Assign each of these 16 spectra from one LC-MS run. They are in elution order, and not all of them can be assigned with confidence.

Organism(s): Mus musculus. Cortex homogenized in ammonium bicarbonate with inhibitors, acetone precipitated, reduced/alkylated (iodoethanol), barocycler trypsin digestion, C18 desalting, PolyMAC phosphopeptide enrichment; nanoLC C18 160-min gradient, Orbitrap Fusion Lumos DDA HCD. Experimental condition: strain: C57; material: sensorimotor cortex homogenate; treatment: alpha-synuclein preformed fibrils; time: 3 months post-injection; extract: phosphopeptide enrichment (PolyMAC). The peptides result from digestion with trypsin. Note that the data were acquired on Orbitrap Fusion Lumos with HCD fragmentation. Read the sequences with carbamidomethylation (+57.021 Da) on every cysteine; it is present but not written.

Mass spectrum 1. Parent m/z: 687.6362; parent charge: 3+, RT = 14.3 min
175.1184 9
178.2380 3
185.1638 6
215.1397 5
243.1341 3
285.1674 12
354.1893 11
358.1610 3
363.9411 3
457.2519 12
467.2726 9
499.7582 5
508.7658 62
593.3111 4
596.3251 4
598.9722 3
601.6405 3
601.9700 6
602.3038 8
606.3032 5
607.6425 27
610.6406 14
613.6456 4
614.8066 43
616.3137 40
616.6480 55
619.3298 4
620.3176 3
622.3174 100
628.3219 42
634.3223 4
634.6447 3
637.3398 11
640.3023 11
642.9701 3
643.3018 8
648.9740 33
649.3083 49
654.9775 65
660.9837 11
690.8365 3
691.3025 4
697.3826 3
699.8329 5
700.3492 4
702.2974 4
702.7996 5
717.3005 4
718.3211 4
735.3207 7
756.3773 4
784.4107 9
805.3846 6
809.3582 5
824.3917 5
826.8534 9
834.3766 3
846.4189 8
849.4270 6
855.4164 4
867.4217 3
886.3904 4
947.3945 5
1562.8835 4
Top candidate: RQS(ph)LTS(ph)PDSQSTRPANR [firm]
Bond coverage: 5 of 16
Peak annotations: 175.1184 -> y1; 457.2519 -> y4; 508.7658 -> y9²⁺; 614.8066 -> y11²⁺; 285.1674 -> b2; 596.3251 -> y5-NH3; 784.4107 -> y7-NH3; 499.7582 -> y9-H2O²⁺; 756.3773 -> y14-H3PO4²⁺; 354.1893 -> b3-H3PO4; 467.2726 -> b4-H3PO4; 735.3207 -> b6-H3PO4; 947.3945 -> b8-H3PO4; 654.9775 -> p-H3PO4³⁺

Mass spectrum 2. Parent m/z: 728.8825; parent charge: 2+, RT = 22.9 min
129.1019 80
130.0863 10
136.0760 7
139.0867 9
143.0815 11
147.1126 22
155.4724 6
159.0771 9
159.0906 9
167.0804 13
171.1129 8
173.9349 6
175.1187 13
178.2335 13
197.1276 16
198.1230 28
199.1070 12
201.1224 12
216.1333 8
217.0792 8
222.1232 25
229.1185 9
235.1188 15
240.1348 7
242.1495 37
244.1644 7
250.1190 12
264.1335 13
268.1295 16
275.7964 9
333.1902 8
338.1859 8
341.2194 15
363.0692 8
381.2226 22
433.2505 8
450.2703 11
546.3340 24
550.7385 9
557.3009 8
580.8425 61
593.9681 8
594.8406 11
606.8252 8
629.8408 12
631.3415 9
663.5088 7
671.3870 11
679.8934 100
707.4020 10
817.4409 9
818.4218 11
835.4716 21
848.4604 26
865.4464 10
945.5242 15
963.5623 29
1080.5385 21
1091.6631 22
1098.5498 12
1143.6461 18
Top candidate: TPS(ph)KKQTGVFGVK [firm]
Bond coverage: 7 of 12
Peak annotations: 147.1126 -> y1; 450.2703 -> y4; 707.4020 -> y7; 835.4716 -> y8; 963.5623 -> y9; 1091.6631 -> y10; 546.3340 -> y10²⁺; 629.8408 -> y11²⁺; 199.1070 -> b2; 129.1019 -> y1-H2O; 130.0863 -> y1-NH3; 433.2505 -> y4-NH3; 817.4409 -> y8-H2O; 580.8425 -> y11-H3PO4²⁺; 268.1295 -> b3-H3PO4; 557.3009 -> b11-H3PO4²⁺; 171.1129 -> a2; 679.8934 -> p-H3PO4²⁺

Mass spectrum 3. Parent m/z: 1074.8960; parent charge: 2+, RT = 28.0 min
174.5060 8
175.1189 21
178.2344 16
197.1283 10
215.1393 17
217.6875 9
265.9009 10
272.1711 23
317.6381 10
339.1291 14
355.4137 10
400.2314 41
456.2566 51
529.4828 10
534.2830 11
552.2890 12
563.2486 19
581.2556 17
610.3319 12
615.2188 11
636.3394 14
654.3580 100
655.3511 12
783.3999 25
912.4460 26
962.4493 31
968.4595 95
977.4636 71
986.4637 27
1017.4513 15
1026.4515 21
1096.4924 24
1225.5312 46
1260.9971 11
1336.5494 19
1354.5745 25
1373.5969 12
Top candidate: ELES(ph)GTEES(ph)DEEPTPSPR [good]
Bond coverage: 6 of 17
Peak annotations: 175.1189 -> y1; 272.1711 -> y2; 456.2566 -> y4; 654.3580 -> y6; 783.3999 -> y7; 912.4460 -> y8; 1096.4924 -> y10-H3PO4; 1225.5312 -> y11-H3PO4; 1354.5745 -> y12-H3PO4; 215.1393 -> a2

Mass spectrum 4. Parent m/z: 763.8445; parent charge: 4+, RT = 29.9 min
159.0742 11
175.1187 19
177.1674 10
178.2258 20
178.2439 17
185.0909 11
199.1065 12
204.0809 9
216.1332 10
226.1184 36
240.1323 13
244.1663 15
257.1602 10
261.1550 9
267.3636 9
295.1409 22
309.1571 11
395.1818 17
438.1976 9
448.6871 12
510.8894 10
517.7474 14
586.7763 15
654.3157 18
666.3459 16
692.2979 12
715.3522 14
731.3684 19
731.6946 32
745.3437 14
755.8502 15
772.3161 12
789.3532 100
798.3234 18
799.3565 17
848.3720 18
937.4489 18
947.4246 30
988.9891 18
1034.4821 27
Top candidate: KQSEPNSMDKNAGQVVS(ph)PQSAPACAENK [speculative] / KQS(ph)EPNSMDKNAGQVVSPQSAPACAENK [speculative] / KQSEPNS(ph)MDKNAGQVVSPQSAPACAENK [speculative]
Peak annotations, assuming the first: 261.1550 -> y2; 692.2979 -> y6; 789.3532 -> y7; 395.1818 -> y7²⁺; 947.4246 -> y9; 586.7763 -> y11²⁺; 257.1602 -> b2; 240.1323 -> b2-NH3; 799.3565 -> b15-NH3²⁺

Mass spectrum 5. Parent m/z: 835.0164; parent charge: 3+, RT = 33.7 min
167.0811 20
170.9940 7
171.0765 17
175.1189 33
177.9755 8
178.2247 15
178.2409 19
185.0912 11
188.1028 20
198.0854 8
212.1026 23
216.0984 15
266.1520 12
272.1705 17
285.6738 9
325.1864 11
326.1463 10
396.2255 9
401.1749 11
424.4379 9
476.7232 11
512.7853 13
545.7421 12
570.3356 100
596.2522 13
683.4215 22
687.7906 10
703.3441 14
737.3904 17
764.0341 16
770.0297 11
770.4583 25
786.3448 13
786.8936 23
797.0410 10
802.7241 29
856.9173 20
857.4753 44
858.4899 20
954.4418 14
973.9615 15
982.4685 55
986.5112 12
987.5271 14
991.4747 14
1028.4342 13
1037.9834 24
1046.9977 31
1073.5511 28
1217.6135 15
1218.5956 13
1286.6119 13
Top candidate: NTQGGHSRNS(ph)S(ph)GSSESSLPNLAR [speculative] / NTQGGHS(ph)RNSS(ph)GSSESSLPNLAR [speculative] / NTQGGHS(ph)RNS(ph)SGSSESSLPNLAR [speculative] / NT(ph)QGGHSRNSS(ph)GSSESSLPNLAR [speculative]
Peak annotations, assuming the first: 175.1189 -> y1; 570.3356 -> y5; 285.6738 -> y5²⁺; 683.4215 -> y6; 770.4583 -> y7; 857.4753 -> y8; 986.5112 -> y9; 1073.5511 -> y10; 1217.6135 -> y12; 216.0984 -> b2; 401.1749 -> b4; 476.7232 -> b9²⁺; 1286.6119 -> y13-H3PO4; 198.0854 -> b2-H2O; 326.1463 -> b3-H2O; 188.1028 -> a2; 325.1864 -> internal LPN; 396.2255 -> internal PNLA

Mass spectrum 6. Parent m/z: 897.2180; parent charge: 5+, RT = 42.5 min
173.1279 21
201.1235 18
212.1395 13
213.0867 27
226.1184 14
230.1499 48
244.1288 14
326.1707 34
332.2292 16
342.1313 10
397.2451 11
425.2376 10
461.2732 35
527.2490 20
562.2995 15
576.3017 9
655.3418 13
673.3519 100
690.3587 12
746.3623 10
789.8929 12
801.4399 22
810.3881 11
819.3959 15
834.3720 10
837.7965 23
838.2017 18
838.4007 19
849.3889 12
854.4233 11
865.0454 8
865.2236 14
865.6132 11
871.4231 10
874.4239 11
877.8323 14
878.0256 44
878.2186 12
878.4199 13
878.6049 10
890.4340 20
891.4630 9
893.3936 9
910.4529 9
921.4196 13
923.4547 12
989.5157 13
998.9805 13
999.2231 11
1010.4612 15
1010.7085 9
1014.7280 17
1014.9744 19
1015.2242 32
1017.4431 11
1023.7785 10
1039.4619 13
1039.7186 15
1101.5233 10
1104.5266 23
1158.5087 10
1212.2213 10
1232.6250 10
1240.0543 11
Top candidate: VTKPDLVHQEAVDKEESYES(ph)SGEHESLTM(ox)ESLKPDEGKK [speculative] / VTKPDLVHQEAVDKEESYESS(ph)GEHESLTM(ox)ESLKPDEGKK [speculative] / VTKPDLVHQEAVDKEES(ph)YESSGEHESLTM(ox)ESLKPDEGKK [speculative] / VTKPDLVHQEAVDKEESY(ph)ESSGEHESLTM(ox)ESLKPDEGKK [speculative]
Peak annotations, assuming the first: 332.2292 -> y3; 461.2732 -> y4; 576.3017 -> y5; 673.3519 -> y6; 801.4399 -> y7; 789.8929 -> y14²⁺; 854.4233 -> y15²⁺; 1017.4431 -> y26³⁺; 201.1235 -> b2; 655.3418 -> y6-H2O; 1240.0543 -> y22-H3PO4²⁺; 173.1279 -> a2; 326.1707 -> internal PDL; 342.1313 -> internal PDE; 425.2376 -> internal PDLV; 527.2490 -> internal PDEGK; 562.2995 -> internal PDLVH; 690.3587 -> internal PDLVHQ

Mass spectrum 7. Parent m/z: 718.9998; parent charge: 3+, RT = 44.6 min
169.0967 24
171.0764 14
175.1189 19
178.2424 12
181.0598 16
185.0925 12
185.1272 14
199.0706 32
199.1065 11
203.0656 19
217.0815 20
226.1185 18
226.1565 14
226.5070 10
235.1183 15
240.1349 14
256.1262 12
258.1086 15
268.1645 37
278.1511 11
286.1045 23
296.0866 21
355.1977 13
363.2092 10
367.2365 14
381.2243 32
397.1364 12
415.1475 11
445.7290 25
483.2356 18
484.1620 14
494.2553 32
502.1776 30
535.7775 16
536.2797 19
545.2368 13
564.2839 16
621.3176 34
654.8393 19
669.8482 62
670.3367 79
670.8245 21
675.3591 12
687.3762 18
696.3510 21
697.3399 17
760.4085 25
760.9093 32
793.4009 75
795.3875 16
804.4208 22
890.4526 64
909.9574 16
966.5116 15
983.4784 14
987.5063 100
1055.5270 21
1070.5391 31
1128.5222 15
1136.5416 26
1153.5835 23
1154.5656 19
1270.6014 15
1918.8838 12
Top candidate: (ac)-SSDTSPAVVTT(ph)PPPPSMPHK [fair] / (ac)-SSDTS(ph)PAVVTTPPPPSMPHK [speculative]
Peak annotations, assuming the first: 381.2243 -> y3; 696.3510 -> y6; 793.4009 -> y7; 890.4526 -> y8; 445.7290 -> y8²⁺; 987.5063 -> y9; 494.2553 -> y9²⁺; 217.0815 -> b2; 1070.5391 -> y10-H3PO4; 535.7775 -> y10-H3PO4²⁺; 199.0706 -> b2-H2O; 415.1475 -> b4-H2O; 502.1776 -> b5-H2O; 256.1262 -> internal SPA; 268.1645 -> internal PAV; 355.1977 -> internal SPAV; 536.2797 -> y10-H3PO4²⁺ iso1

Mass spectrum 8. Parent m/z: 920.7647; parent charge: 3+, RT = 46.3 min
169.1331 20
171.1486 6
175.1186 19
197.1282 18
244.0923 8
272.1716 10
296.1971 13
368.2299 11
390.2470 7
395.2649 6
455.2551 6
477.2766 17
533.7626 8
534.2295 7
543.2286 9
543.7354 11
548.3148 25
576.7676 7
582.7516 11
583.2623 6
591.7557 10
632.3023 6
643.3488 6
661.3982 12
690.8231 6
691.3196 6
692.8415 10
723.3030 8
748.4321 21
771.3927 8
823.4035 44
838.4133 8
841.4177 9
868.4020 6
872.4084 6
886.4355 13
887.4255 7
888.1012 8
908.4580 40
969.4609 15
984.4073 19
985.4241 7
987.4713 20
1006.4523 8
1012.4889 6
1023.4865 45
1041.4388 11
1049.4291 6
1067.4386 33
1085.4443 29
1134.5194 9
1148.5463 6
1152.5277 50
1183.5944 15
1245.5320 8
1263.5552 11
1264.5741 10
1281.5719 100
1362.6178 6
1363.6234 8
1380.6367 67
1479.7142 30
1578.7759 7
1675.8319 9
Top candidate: KGSIS(ph)STQDTPVVVEEDCSLASSKR [tentative] / KGS(ph)ISSTQDTPVVVEEDCSLASSKR [speculative] / KGSISS(ph)TQDTPVVVEEDCSLASSKR [speculative] / KGSISST(ph)QDTPVVVEEDCSLASSKR [speculative]
Peak annotations, assuming the first: 175.1186 -> y1; 390.2470 -> y3; 477.2766 -> y4; 548.3148 -> y5; 661.3982 -> y6; 748.4321 -> y7; 908.4580 -> y8; 1023.4865 -> y9; 1152.5277 -> y10; 576.7676 -> y10²⁺; 1578.7759 -> y14; 1675.8319 -> y15; 838.4133 -> y15²⁺; 984.4073 -> b9; 1085.4443 -> b10; 543.2286 -> b10²⁺; 591.7557 -> b11²⁺; 1281.5719 -> b12; 1380.6367 -> b13; 690.8231 -> b13²⁺; 1479.7142 -> b14; 1006.4523 -> y9-NH3; 1134.5194 -> y10-H2O; 368.2299 -> b4-H2O; 455.2551 -> b5-H3PO4; 723.3030 -> b7-H2O; 771.3927 -> b8-H3PO4; 987.4713 -> b10-H3PO4; 1067.4386 -> b10-H2O; 582.7516 -> b11-H2O²⁺; 1183.5944 -> b12-H3PO4; 1263.5552 -> b12-H2O; 1362.6178 -> b13-H2O; 1363.6234 -> b13-NH3; 1041.4388 -> b19-H2O²⁺; 888.1012 -> p-H3PO4³⁺; 169.1331 -> internal PV-CO; 197.1282 -> internal PV; 244.0923 -> internal QD; 296.1971 -> internal PVV; 395.2649 -> internal PVVV; 543.7354 -> b10²⁺ iso1; 691.3196 -> b13²⁺ iso1

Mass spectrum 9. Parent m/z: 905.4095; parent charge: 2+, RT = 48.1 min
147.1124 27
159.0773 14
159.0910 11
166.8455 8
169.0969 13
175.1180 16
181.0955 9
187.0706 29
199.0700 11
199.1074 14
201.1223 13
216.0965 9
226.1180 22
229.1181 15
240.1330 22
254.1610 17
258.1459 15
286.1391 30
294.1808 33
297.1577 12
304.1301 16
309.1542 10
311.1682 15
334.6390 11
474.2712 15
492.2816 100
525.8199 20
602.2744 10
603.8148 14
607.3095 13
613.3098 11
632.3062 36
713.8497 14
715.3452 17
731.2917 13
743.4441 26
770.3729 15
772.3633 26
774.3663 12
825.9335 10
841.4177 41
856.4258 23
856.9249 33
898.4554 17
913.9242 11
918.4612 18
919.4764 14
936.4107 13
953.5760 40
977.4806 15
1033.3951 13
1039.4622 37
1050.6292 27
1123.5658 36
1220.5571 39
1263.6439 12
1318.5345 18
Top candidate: DAVYGT(ph)PQKYDPTFK [firm]
Bond coverage: 9 of 14
Peak annotations: 147.1124 -> y1; 294.1808 -> y2; 492.2816 -> y4; 607.3095 -> y5; 770.3729 -> y6; 898.4554 -> y7; 1123.5658 -> y9; 187.0706 -> b2; 286.1391 -> b3; 1318.5345 -> b11; 474.2712 -> y4-H2O; 603.8148 -> y10-H3PO4²⁺; 1263.6439 -> y11-H3PO4; 713.8497 -> y12-H3PO4²⁺; 1220.5571 -> b11-H3PO4; 159.0773 -> a2; 258.1459 -> a3; 856.4258 -> p-H3PO4²⁺; 181.0955 -> internal PT-H2O; 199.1074 -> internal PT; 226.1180 -> internal PQ; 632.3062 -> internal PQKYD; 856.9249 -> p-H3PO4²⁺ iso1

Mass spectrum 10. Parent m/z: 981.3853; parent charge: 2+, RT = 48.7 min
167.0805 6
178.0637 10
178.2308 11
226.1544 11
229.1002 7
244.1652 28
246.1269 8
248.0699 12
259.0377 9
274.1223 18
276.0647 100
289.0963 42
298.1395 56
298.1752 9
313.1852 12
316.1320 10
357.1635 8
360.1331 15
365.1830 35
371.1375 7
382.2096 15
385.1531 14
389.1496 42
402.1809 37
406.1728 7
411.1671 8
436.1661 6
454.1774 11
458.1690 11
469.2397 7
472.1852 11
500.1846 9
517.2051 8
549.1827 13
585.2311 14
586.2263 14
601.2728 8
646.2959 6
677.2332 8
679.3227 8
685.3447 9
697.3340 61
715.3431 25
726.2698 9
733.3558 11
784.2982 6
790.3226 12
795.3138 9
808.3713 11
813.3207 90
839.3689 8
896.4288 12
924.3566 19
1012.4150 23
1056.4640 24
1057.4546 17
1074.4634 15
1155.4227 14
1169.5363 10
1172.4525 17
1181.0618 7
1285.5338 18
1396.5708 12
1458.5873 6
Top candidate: DCLCQLCAQPMSSS(ph)PK [firm]
Bond coverage: 10 of 15
Peak annotations: 244.1652 -> y2; 411.1671 -> y3; 585.2311 -> y5; 813.3207 -> y7; 1012.4150 -> y9; 1172.4525 -> y10; 1285.5338 -> y11; 276.0647 -> b2; 389.1496 -> b3; 549.1827 -> b4; 677.2332 -> b5; 790.3226 -> b6; 226.1544 -> y2-H2O; 313.1852 -> y3-H3PO4; 715.3431 -> y7-H3PO4; 795.3138 -> y7-H2O; 924.3566 -> y8-NH3; 1074.4634 -> y10-H3PO4; 1155.4227 -> y10-NH3; 1396.5708 -> y12-NH3; 371.1375 -> b3-H2O; 248.0699 -> a2; 229.1002 -> internal PM; 246.1269 -> internal CL-CO; 274.1223 -> internal CL; 289.0963 -> internal CQ; 316.1320 -> internal PMS; 360.1331 -> internal CAQ; 402.1809 -> internal LCQ

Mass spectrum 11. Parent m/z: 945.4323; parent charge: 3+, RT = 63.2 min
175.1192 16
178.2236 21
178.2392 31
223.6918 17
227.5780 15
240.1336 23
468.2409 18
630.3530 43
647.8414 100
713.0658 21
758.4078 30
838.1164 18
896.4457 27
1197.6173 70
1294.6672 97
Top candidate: QMHVS(ph)SVDYGNELPPAAAEQPTSIGR [speculative] / QMHVSS(ph)VDYGNELPPAAAEQPTSIGR [speculative] / QMHVSSVDY(ph)GNELPPAAAEQPTSIGR [speculative]
Peak annotations, assuming the first: 175.1192 -> y1; 630.3530 -> y6; 758.4078 -> y7; 1197.6173 -> y12; 1294.6672 -> y13; 647.8414 -> y13²⁺; 240.1336 -> internal PAA

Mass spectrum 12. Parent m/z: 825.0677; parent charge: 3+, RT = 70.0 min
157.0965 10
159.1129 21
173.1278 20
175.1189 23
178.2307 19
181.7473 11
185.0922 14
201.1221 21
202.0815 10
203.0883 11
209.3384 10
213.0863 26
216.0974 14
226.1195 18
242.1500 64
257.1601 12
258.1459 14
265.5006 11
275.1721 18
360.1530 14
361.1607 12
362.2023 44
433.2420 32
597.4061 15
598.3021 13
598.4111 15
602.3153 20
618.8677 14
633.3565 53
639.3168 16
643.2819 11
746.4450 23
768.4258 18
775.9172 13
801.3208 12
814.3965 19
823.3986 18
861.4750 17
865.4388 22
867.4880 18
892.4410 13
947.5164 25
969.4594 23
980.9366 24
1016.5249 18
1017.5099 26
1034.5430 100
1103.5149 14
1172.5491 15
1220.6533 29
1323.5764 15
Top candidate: LQLGS(ph)SLDSSNASVSSNLSLASQK [speculative] / LQLGSS(ph)LDSSNASVSSNLSLASQK [speculative] / LQLGSSLDSS(ph)NASVSSNLSLASQK [speculative] / LQLGSSLDS(ph)SNASVSSNLSLASQK [speculative]
Peak annotations, assuming the first: 275.1721 -> y2; 362.2023 -> y3; 433.2420 -> y4; 633.3565 -> y6; 746.4450 -> y7; 947.5164 -> y9; 1034.5430 -> y10; 1220.6533 -> y12; 242.1500 -> b2; 257.1601 -> y2-H2O; 258.1459 -> y2-NH3; 1016.5249 -> y10-H2O; 1017.5099 -> y10-NH3; 602.3153 -> y12-NH3²⁺; 173.1278 -> internal SL-CO; 201.1221 -> internal SL; 202.0815 -> internal SN; 216.0974 -> internal SQ; 360.1530 -> internal SSNA

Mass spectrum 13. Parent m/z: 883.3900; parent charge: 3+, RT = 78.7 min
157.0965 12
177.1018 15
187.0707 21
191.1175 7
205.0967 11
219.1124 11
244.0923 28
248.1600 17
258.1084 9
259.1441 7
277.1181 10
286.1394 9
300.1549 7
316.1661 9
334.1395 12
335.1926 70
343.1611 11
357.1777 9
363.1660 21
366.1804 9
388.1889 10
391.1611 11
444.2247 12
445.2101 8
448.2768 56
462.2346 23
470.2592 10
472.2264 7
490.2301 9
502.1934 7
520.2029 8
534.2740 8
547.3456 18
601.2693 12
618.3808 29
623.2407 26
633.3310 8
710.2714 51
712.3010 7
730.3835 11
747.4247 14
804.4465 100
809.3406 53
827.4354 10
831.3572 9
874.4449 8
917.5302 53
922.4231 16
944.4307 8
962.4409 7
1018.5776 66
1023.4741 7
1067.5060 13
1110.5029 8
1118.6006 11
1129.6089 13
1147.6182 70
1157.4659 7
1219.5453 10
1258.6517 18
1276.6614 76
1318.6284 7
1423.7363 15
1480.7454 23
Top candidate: AFFPAPPSSS(ph)PVSGESTIVSGACCR [tentative] / AFFPAPPSSSPVS(ph)GESTIVSGACCR [speculative] / AFFPAPPSS(ph)SPVSGESTIVSGACCR [speculative] / AFFPAPPS(ph)SSPVSGESTIVSGACCR [speculative]
Peak annotations, assuming the first: 623.2407 -> y5; 710.2714 -> y6; 809.3406 -> y7; 922.4231 -> y8; 1023.4741 -> y9; 1110.5029 -> y10; 219.1124 -> b2; 366.1804 -> b3; 534.2740 -> b5; 191.1175 -> a2
Looks chimeric with: VGEGFEETLGEAVISTK/2 at m/z 883.45, with 157.0965 -> b2; 248.1600 -> y2; 286.1394 -> b3; 335.1926 -> y3; 343.1611 -> b4; 448.2768 -> y4; 490.2301 -> b5; 547.3456 -> y5; 618.3808 -> y6; 747.4247 -> y7; 804.4465 -> y8; 917.5302 -> y9; 962.4409 -> b9; 1018.5776 -> y10; 1147.6182 -> y11; 1219.5453 -> b12; 1276.6614 -> y12; 1423.7363 -> y13; 1480.7454 -> y14

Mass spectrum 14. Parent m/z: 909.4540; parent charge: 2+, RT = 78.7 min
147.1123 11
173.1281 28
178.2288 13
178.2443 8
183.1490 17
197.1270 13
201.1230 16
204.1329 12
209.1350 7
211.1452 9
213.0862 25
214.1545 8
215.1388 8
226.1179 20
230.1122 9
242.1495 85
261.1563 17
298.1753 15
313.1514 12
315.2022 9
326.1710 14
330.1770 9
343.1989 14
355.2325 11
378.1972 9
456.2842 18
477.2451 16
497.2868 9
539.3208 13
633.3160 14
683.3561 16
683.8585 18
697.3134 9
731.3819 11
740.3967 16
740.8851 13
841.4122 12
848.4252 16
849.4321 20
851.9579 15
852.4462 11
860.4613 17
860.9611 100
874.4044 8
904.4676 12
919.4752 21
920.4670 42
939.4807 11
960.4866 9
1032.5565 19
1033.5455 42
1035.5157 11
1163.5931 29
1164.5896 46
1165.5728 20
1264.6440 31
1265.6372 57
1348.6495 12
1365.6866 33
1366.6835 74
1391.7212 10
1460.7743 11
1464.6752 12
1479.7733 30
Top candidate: GAILTTMLATRNFS(ph)GGK [good] / GAILTTMLAT(ph)RNFSGGK [speculative]
Bond coverage: 6 of 16
Peak annotations, assuming the first: 147.1123 -> y1; 204.1329 -> y2; 261.1563 -> y3; 242.1495 -> b3; 355.2325 -> b4; 456.2842 -> b5; 330.1770 -> y4-H3PO4; 477.2451 -> y5-H3PO4; 848.4252 -> y8-H3PO4; 919.4752 -> y9-H3PO4; 1032.5565 -> y10-H3PO4; 1163.5931 -> y11-H3PO4; 1264.6440 -> y12-H3PO4; 1365.6866 -> y13-H3PO4; 683.3561 -> y13-H3PO4²⁺; 539.3208 -> b6-H2O; 214.1545 -> a3; 860.4613 -> p-H3PO4²⁺; 683.8585 -> y13-H3PO4²⁺ iso1

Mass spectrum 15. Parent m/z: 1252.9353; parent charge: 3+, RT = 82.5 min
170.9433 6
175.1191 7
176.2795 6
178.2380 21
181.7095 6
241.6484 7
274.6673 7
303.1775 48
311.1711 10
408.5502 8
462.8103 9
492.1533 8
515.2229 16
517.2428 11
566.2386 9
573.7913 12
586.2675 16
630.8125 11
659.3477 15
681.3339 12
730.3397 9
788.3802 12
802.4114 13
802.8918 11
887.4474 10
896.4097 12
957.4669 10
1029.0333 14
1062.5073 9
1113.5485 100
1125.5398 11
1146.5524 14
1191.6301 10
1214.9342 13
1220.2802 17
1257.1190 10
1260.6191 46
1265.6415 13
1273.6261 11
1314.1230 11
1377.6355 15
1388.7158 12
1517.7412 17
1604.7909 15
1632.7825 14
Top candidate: DRSSS(ph)APNVHINTIEPVNIDEKFPEVELQDQR [tentative] / DRSS(ph)SAPNVHINTIEPVNIDEKFPEVELQDQR [speculative] / DRS(ph)SSAPNVHINTIEPVNIDEKFPEVELQDQR [speculative]
Peak annotations, assuming the first: 175.1191 -> y1; 303.1775 -> y2; 659.3477 -> y5; 788.3802 -> y6; 887.4474 -> y7; 1113.5485 -> y9; 1260.6191 -> y10; 630.8125 -> y10²⁺; 1388.7158 -> y11; 1517.7412 -> y12; 1632.7825 -> y13; 1257.1190 -> y21²⁺; 566.2386 -> b10²⁺; 515.2229 -> b5-H3PO4; 586.2675 -> b6-H3PO4; 896.4097 -> b9-H3PO4; 517.2428 -> b10-H3PO4²⁺; 1146.5524 -> b11-H3PO4; 573.7913 -> b11-H3PO4²⁺; 681.3339 -> b13-H3PO4²⁺; 957.4669 -> b18-H3PO4²⁺; 1273.6261 -> b23-H3PO4²⁺; 1314.1230 -> b23-NH3²⁺; 1220.2802 -> p-H3PO4³⁺; 311.1711 -> internal PNV

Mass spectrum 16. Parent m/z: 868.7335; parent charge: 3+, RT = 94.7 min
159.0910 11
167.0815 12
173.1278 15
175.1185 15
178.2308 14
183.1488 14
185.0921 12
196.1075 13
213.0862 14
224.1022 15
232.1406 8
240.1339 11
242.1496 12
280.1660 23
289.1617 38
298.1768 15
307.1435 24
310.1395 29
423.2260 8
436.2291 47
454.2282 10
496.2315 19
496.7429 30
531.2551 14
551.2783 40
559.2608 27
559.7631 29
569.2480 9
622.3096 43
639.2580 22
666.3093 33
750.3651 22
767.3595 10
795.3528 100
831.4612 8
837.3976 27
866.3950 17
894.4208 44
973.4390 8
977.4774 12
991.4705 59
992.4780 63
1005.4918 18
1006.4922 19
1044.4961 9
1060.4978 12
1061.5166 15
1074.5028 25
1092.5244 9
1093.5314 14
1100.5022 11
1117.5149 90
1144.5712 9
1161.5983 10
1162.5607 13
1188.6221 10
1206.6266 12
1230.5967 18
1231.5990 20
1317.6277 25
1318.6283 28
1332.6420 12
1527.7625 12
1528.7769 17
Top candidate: (ac)-AAPPDLQDEPLSLGS(ph)PGSQWFGGR [firm]
Bond coverage: 10 of 23
Peak annotations: 175.1185 -> y1; 232.1406 -> y2; 289.1617 -> y3; 436.2291 -> y4; 622.3096 -> y5; 750.3651 -> y6; 837.3976 -> y7; 894.4208 -> y8; 991.4705 -> y9; 185.0921 -> b2; 1060.4978 -> y10-H3PO4; 1117.5149 -> y11-H3PO4; 559.2608 -> y11-H3PO4²⁺; 1230.5967 -> y12-H3PO4; 1317.6277 -> y13-H3PO4; 1527.7625 -> y15-H3PO4; 167.0815 -> b2-H2O; 280.1660 -> internal PLS-H2O; 298.1768 -> internal PLS; 310.1395 -> internal PPD; 423.2260 -> internal PPDL; 454.2282 -> internal PDLQ; 551.2783 -> internal PPDLQ; 666.3093 -> internal PPDLQD; 159.0910 -> imm(W); 559.7631 -> y11-H3PO4²⁺ iso1; 992.4780 -> y9 iso1; 1231.5990 -> y12-H3PO4 iso1; 1318.6283 -> y13-H3PO4 iso1; 1528.7769 -> y15-H3PO4 iso1